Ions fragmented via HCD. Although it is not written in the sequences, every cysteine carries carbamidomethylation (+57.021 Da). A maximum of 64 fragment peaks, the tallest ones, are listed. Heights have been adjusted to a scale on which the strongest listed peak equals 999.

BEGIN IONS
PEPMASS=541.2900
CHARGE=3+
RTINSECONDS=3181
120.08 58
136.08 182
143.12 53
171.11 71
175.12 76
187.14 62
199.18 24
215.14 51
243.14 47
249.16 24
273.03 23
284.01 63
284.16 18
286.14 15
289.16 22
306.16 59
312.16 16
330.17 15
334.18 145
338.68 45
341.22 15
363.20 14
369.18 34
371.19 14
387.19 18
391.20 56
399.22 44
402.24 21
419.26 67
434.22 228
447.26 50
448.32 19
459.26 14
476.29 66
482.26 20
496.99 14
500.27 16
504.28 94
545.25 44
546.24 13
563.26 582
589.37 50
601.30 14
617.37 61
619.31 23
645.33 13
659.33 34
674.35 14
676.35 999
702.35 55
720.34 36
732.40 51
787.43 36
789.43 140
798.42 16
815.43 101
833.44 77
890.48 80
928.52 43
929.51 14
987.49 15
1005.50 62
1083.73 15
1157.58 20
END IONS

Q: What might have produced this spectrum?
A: LGYIGIDTIIEQMR
P(correct): 90%

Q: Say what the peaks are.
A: imm. Y 136.08; a2 143.12; b2 171.11; y1 175.12; internal TI-CO 187.14; internal TI 215.14; internal IE 243.14; internal GID 286.14; y2 306.16; y5-NH3(2+) 330.17; b3 334.18; y5(2+) 338.68; internal IEQ 371.19; internal GIDT 387.19; internal GYIG 391.20; internal IGID 399.22; a4 419.26; y3 434.22; b4 447.26; a5 476.29; b5 504.28; y4-H2O 545.25; y4-NH3 546.24; y4 563.26; a6 589.37; b6 617.37; y5-NH3 659.33; y5 676.35; b7 732.40; y6 789.43; b8-H2O 815.43; b8 833.44; y7 890.48; b9-H2O 928.52; y8-H2O 987.49; y8 1005.50

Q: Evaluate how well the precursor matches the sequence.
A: Theoretical m/z 541.2921; mass error -3.9 ppm.